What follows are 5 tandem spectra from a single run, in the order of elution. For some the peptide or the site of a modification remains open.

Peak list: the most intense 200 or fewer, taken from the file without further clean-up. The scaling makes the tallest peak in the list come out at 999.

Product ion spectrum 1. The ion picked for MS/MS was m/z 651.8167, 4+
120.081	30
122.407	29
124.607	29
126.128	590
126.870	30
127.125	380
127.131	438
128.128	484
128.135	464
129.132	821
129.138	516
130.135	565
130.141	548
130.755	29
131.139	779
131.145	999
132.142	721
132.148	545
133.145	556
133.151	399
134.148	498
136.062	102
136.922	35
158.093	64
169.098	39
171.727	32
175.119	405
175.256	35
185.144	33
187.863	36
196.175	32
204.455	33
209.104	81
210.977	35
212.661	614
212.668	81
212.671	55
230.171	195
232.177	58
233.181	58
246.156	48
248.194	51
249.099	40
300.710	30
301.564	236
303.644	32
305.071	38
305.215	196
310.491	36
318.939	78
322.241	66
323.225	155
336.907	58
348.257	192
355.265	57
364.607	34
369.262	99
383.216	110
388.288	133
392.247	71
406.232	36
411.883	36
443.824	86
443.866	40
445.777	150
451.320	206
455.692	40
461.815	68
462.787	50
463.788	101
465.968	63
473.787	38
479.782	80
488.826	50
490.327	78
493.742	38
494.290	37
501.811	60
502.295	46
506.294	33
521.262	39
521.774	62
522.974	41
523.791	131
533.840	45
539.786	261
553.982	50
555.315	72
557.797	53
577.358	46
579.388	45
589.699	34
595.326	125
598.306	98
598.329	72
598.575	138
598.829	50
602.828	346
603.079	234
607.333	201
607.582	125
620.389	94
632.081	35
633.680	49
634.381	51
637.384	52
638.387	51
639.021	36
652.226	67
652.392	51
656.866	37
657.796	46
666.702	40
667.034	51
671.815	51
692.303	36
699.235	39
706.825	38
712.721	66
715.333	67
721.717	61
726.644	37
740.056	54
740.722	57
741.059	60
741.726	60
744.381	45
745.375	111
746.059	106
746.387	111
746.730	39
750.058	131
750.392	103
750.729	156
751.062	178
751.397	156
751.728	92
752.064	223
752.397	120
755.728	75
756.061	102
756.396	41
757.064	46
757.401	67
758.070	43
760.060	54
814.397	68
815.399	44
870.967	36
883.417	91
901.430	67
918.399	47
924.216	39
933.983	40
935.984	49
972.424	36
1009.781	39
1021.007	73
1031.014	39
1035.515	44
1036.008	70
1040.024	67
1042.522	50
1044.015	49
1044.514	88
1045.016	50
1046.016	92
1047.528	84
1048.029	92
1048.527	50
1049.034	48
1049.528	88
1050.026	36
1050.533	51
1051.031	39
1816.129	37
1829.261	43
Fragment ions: 175.119 y(1), 246.156 y(2), 383.216 y(3), 598.306 y(5), 745.375 y(6), 369.262 b(1)²⁺, 490.327 b(3)²⁺, 533.840 b(4)²⁺, 577.358 b(5)²⁺, 158.093 y(1)-NH3, 814.397 y(7)-H3PO4, 901.430 y(8)-H3PO4, 120.081 immonium F, 305.215 intact tag, 126.128 reporter ion, 127.125 reporter ion, 127.131 reporter ion, 128.128 reporter ion, 128.135 reporter ion, 129.132 reporter ion, 129.138 reporter ion, 130.135 reporter ion, 130.141 reporter ion, 131.139 reporter ion, 131.145 reporter ion, 132.142 reporter ion, 132.148 reporter ion, 133.145 reporter ion, 133.151 reporter ion, 134.148 reporter ion, 815.399 y(7)-H3PO4+i
Best match: [TMTpro]-K[TMTpro]LESSES[Phospho]RSS[Phospho]FSQHAR - weak or [TMTpro]-K[TMTpro]LESSES[Phospho]RS[Phospho]SFSQHAR - very weak or [TMTpro]-K[TMTpro]LESSESRS[Phospho]S[Phospho]FSQHAR - very weak
Too few site-determining ions to place the modification firmly.
Measured neutral mass: 2603.238 Da

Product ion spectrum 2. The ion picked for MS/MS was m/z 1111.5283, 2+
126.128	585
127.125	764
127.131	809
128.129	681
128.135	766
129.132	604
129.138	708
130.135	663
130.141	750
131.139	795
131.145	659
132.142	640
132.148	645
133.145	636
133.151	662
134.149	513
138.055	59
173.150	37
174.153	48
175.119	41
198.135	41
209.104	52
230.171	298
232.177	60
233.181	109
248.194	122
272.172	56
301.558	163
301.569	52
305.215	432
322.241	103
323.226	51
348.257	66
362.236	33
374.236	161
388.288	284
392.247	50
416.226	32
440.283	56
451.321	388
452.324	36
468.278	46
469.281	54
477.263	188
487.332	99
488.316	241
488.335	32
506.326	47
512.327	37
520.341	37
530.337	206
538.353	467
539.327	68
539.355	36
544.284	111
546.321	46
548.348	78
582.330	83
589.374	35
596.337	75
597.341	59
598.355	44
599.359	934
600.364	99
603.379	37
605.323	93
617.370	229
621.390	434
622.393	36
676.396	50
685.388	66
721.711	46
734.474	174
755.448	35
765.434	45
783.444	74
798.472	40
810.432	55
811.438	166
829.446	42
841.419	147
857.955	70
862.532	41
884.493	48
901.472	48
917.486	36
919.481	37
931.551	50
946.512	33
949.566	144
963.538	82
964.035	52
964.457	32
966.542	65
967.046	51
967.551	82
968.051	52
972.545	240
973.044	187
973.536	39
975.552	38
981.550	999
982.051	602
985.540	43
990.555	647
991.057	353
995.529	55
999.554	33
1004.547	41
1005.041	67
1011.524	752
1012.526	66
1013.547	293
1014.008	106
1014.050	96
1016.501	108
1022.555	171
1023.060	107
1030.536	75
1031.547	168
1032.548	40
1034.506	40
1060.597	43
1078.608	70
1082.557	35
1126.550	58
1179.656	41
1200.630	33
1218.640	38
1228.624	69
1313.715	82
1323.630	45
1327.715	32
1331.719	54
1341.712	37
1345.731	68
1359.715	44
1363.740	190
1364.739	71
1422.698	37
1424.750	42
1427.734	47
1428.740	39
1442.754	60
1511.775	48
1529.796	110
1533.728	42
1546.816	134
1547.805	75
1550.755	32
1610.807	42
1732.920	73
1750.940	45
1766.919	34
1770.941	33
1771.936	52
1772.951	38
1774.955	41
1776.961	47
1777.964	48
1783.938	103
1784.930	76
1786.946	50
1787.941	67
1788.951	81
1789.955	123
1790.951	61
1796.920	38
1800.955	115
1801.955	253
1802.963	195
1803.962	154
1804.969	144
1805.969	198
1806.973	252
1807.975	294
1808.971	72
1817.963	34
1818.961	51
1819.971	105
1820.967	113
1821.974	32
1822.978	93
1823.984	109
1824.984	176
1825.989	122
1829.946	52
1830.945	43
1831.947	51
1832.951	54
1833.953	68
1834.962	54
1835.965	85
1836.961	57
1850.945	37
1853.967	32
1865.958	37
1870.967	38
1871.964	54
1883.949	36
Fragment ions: 451.321 y(1), 538.353 y(2), 685.388 y(3), 798.472 y(4), 1323.630 y(8), 392.247 b(1), 548.348 b(2), 520.341 y(2)-H2O, 621.390 y(3)-CH4SO, 734.474 y(4)-CH4SO, 862.532 y(5)-CH4SO, 530.337 b(2)-H2O, 617.370 b(3)-H3PO4, 1031.547 b(7)-H3PO4, 305.215 intact tag, 126.128 reporter ion, 127.125 reporter ion, 127.131 reporter ion, 128.129 reporter ion, 128.135 reporter ion, 129.132 reporter ion, 129.138 reporter ion, 130.135 reporter ion, 130.141 reporter ion, 131.139 reporter ion, 131.145 reporter ion, 132.142 reporter ion, 132.148 reporter ion, 133.145 reporter ion, 133.151 reporter ion, 134.149 reporter ion, 452.324 y(1)+i, 539.355 y(2)+i, 622.393 y(3)-CH4SO+i, 1032.548 b(7)-H3PO4+i
Best match: [TMTpro]-SRS[Phospho]PSTES[Phospho]QLM[Oxidation]SK[TMTpro] - weak or [TMTpro]-SRS[Phospho]PS[Phospho]TESQLM[Oxidation]SK[TMTpro] - very weak or [TMTpro]-SRS[Phospho]PST[Phospho]ESQLM[Oxidation]SK[TMTpro] - very weak
Too few site-determining ions to place the modification firmly.
Protein: Beta-adducin (Add2, Q9QYB8); Protein positions: 528-540; Measured neutral mass: 2221.042 Da

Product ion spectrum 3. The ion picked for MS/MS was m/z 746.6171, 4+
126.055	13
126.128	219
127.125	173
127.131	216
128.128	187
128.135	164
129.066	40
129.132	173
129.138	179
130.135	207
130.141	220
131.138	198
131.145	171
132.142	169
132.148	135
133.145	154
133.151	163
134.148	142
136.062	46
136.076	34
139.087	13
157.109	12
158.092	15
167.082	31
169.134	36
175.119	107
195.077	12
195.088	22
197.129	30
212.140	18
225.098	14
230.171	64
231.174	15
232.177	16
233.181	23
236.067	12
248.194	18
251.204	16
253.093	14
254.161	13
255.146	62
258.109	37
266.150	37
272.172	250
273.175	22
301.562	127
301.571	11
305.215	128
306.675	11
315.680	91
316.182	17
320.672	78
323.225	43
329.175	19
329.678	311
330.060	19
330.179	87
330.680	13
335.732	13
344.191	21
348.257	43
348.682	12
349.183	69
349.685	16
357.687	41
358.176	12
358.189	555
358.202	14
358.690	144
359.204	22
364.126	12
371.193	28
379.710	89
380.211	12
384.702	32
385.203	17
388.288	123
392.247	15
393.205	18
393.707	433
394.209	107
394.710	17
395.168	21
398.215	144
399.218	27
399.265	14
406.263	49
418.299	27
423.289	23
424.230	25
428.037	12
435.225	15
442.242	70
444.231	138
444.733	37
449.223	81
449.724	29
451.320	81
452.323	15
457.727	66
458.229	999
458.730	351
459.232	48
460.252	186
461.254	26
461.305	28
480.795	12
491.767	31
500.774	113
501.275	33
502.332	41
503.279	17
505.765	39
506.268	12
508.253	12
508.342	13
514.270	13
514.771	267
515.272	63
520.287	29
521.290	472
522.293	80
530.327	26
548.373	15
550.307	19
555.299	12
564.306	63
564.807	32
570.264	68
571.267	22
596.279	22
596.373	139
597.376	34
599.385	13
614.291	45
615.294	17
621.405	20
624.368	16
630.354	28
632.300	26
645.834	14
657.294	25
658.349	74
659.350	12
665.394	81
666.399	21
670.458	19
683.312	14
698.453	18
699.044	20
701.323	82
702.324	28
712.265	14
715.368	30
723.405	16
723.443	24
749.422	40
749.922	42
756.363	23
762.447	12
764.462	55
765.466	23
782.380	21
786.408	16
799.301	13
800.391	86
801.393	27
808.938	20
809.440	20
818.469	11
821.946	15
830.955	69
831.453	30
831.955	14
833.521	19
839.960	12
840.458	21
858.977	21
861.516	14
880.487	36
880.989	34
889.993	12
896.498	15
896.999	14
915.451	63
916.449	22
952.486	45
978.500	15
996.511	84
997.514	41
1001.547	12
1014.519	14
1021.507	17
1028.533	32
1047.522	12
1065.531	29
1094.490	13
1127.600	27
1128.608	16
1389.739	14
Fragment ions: 175.119 y(1), 272.172 y(2), 359.204 y(3), 460.252 y(4), 632.300 y(6), 799.301 y(7), 1094.490 y(10), 406.263 b(1), 521.290 b(2), 658.349 b(3), 329.678 b(3)²⁺, 715.368 b(4), 358.189 b(4)²⁺, 786.408 b(5), 393.707 b(5)²⁺, 915.451 b(6), 458.229 b(6)²⁺, 1028.533 b(7), 514.771 b(7)²⁺, 1127.600 b(8), 564.306 b(8)²⁺, 645.834 b(9)²⁺, 157.109 y(1)-H2O, 158.092 y(1)-NH3, 254.161 y(2)-H2O, 255.146 y(2)-NH3, 442.242 y(4)-H2O, 614.291 y(6)-H2O, 701.323 y(7)-H3PO4, 800.391 y(8)-H3PO4, 996.511 y(10)-H3PO4, 503.279 b(2)-H2O, 320.672 b(3)-H2O²⁺, 349.183 b(4)-H2O²⁺, 384.702 b(5)-H2O²⁺, 449.223 b(6)-H2O²⁺, 505.765 b(7)-H2O²⁺, 555.299 b(8)-H2O²⁺, 896.498 b(11)-H3PO4²⁺, 630.354 a(3), 129.066 GA internal, 169.134 PV-CO internal, 195.088 HG internal, 197.129 PV internal, 225.098 DH-CO internal, 253.093 DH internal, 258.109 GAE internal, 364.126 S[Phospho]PV internal, 371.193 GAEI internal, 395.168 HGAE internal, 596.373 YK[TMTpro] internal, 136.076 immonium Y, 305.215 intact tag, 126.128 reporter ion, 127.125 reporter ion, 127.131 reporter ion, 128.128 reporter ion, 128.135 reporter ion, 129.132 reporter ion, 129.138 reporter ion, 130.135 reporter ion, 130.141 reporter ion, 131.138 reporter ion, 131.145 reporter ion, 132.142 reporter ion, 132.148 reporter ion, 133.145 reporter ion, 133.151 reporter ion, 134.148 reporter ion, 273.175 y(2)+i, 330.179 b(3)²⁺+i, 330.680 b(3)²⁺+2i, 349.685 b(4)-H2O²⁺+i, 358.690 b(4)²⁺+i, 385.203 b(5)-H2O²⁺+i, 394.209 b(5)²⁺+i, 394.710 b(5)²⁺+2i, 449.724 b(6)-H2O²⁺+i, 458.730 b(6)²⁺+i, 459.232 b(6)²⁺+2i, 461.254 y(4)+i, 506.268 b(7)-H2O²⁺+i, 515.272 b(7)²⁺+i, 522.293 b(2)+i, 564.807 b(8)²⁺+i, 597.376 YK[TMTpro] internal+i, 615.294 y(6)-H2O+i, 659.350 b(3)+i, 702.324 y(7)-H3PO4+i, 801.393 y(8)-H3PO4+i, 896.999 b(11)-H3PO4²⁺+i, 916.449 b(6)+i, 997.514 y(10)-H3PO4+i, 1128.608 b(8)+i
Best match: [TMTpro]-TDHGAEIVYK[TMTpro]S[Phospho]PVVS[Phospho]GDTSPR - strong or [TMTpro]-TDHGAEIVY[Phospho]K[TMTpro]SPVVS[Phospho]GDTSPR - very weak
Too few site-determining ions to place the modification firmly.
Formula: C111[13C]14H203N29[15N]4O46P2; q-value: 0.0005; Protein: Microtubule-associated protein tau (Mapt, P10637); Protein positions: 678-698; Measured neutral mass: 2982.439 Da

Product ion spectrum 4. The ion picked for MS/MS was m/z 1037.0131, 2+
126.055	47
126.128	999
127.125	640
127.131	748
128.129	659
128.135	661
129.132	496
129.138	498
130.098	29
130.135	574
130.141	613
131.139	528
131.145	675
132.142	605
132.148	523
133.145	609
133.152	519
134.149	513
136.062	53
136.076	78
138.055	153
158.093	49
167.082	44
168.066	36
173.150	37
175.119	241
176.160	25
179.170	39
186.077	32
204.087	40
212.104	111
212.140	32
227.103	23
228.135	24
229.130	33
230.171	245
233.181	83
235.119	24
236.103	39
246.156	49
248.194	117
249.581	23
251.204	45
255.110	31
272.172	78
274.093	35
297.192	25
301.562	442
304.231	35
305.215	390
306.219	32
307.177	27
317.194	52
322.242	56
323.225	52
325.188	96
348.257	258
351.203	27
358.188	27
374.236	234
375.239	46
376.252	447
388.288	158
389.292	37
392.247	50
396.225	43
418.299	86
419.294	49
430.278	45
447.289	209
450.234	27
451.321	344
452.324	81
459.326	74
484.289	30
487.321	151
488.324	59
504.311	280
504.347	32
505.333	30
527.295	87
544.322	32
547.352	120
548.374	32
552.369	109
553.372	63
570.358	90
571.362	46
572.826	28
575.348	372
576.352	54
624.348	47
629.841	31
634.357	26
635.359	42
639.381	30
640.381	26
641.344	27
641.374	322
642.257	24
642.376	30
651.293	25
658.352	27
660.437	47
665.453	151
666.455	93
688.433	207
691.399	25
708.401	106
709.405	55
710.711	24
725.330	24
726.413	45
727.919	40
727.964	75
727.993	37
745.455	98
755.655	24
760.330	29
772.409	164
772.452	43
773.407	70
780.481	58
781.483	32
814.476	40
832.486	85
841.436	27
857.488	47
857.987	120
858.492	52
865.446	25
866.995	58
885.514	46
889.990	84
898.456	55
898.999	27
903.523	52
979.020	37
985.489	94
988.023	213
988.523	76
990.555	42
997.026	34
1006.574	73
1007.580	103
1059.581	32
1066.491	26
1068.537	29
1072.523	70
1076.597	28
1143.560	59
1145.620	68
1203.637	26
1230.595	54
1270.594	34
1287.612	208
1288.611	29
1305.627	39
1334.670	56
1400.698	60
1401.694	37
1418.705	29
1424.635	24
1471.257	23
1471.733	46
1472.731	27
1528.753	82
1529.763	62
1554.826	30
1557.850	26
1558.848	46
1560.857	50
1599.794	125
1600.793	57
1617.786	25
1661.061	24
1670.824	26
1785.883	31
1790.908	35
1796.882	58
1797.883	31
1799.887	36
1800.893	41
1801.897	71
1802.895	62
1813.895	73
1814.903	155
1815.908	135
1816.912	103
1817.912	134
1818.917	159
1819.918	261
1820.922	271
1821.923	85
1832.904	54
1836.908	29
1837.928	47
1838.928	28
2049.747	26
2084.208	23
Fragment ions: 175.119 y(1), 246.156 y(2), 317.194 y(3), 430.278 y(4), 544.322 y(5), 641.374 y(6), 772.409 y(7), 376.252 b(1), 447.289 b(2), 504.311 b(3), 575.348 b(4), 688.433 b(5), 745.455 b(6), 832.486 b(7), 903.523 b(8), 990.555 b(9), 158.093 y(1)-NH3, 229.130 y(2)-NH3, 527.295 y(5)-NH3, 624.348 y(6)-NH3, 841.436 y(8)-H3PO4, 898.456 y(9)-H3PO4, 985.489 y(10)-H3PO4, 1072.523 y(11)-H3PO4, 1143.560 y(12)-H3PO4, 1230.595 y(13)-H3PO4, 1287.612 y(14)-H3PO4, 1400.698 y(15)-H3PO4, 1471.733 y(16)-H3PO4, 1528.753 y(17)-H3PO4, 1599.794 y(18)-H3PO4, 814.476 b(7)-H2O, 885.514 b(8)-H2O, 1059.581 b(10)-H2O, 1203.637 b(12)-H3PO4, 1334.670 b(13)-H3PO4, 348.257 a(1), 419.294 a(2), 547.352 a(4), 660.437 a(5), 988.023 precursor-H3PO4²⁺, 212.104 PN internal, 228.135 NL internal, 325.188 PNL internal, 396.225 PNLA internal, 305.215 intact tag, 126.128 reporter ion, 127.125 reporter ion, 127.131 reporter ion, 128.129 reporter ion, 128.135 reporter ion, 129.132 reporter ion, 129.138 reporter ion, 130.135 reporter ion, 130.141 reporter ion, 131.139 reporter ion, 131.145 reporter ion, 132.142 reporter ion, 132.148 reporter ion, 133.145 reporter ion, 133.152 reporter ion, 134.149 reporter ion, 306.219 intact tag+i, 576.352 b(4)+i, 642.376 y(6)+i, 773.407 y(7)+i, 988.523 precursor-H3PO4²⁺+i, 1288.611 y(14)-H3PO4+i, 1401.694 y(15)-H3PO4+i, 1472.731 y(16)-H3PO4+i, 1529.763 y(17)-H3PO4+i, 1600.793 y(18)-H3PO4+i
Best match: [TMTpro]-AAGALGSASSGS[Phospho]MPNLAAR - strong or [TMTpro]-AAGALGSASS[Phospho]GSMPNLAAR - very weak
Too few site-determining ions to place the modification firmly.
Formula: C76[13C]7H143N24[15N]2O31PS; Protein: FERM domain-containing protein 4A (Frmd4a, Q8BIE6); Protein positions: 774-792; Measured neutral mass: 2072.012 Da

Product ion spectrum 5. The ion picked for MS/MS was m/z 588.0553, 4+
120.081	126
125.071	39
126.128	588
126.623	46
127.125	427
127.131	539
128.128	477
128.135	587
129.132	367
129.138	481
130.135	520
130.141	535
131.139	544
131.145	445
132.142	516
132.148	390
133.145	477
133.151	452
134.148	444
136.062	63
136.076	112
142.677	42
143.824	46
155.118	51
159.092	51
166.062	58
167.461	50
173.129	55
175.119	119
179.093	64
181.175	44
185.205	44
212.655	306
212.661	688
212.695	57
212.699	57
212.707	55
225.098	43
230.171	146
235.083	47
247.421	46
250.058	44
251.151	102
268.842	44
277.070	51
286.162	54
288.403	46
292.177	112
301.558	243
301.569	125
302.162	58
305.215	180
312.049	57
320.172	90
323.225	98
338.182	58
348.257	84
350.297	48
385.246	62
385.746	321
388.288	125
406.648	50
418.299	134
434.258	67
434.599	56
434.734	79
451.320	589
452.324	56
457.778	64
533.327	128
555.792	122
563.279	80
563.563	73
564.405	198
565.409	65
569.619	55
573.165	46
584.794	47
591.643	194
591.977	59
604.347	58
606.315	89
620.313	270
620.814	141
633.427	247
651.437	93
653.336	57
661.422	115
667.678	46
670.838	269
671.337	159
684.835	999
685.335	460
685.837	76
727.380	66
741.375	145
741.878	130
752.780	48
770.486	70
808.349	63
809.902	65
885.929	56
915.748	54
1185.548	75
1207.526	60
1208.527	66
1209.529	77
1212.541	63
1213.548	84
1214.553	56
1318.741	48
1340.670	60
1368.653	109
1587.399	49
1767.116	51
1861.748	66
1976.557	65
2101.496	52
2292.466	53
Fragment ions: 451.320 y(1), 564.405 y(2), 434.734 y(4)²⁺, 418.299 b(1), 533.327 b(2), 555.792 b(6)²⁺, 620.313 b(7)²⁺, 1368.653 b(8), 684.835 b(8)²⁺, 741.375 b(9)²⁺, 809.902 b(10)²⁺, 633.427 y(3)-H3PO4, 770.486 y(4)-H3PO4, 385.746 y(4)-H3PO4²⁺, 1340.670 a(8), 563.563 precursor-H3PO4⁴⁺, 136.076 immonium Y, 305.215 intact tag, 126.128 reporter ion, 127.125 reporter ion, 127.131 reporter ion, 128.128 reporter ion, 128.135 reporter ion, 129.132 reporter ion, 129.138 reporter ion, 130.135 reporter ion, 130.141 reporter ion, 131.139 reporter ion, 131.145 reporter ion, 132.142 reporter ion, 132.148 reporter ion, 133.145 reporter ion, 133.151 reporter ion, 134.148 reporter ion, 452.324 y(1)+i, 565.409 y(2)+i, 620.814 b(7)²⁺+i, 685.335 b(8)²⁺+i, 685.837 b(8)²⁺+2i, 741.878 b(9)²⁺+i
Best match: [TMTpro]-LDREYEEEIHS[Phospho]LK[TMTpro] - very strong
Formula: C88[13C]14H164N21[15N]4O35P; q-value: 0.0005; Protein: SynGAP alpha2 isoform (Syngap1, A0A2S1B6B8); Protein positions: 1174-1186; Measured neutral mass: 2348.192 Da

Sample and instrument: Organism: Mus musculus. Recorded for this sample: material: brain. The digesting enzyme was trypsin. Spectra were acquired by HCD fragmentation; the instrument was Q Exactive HF.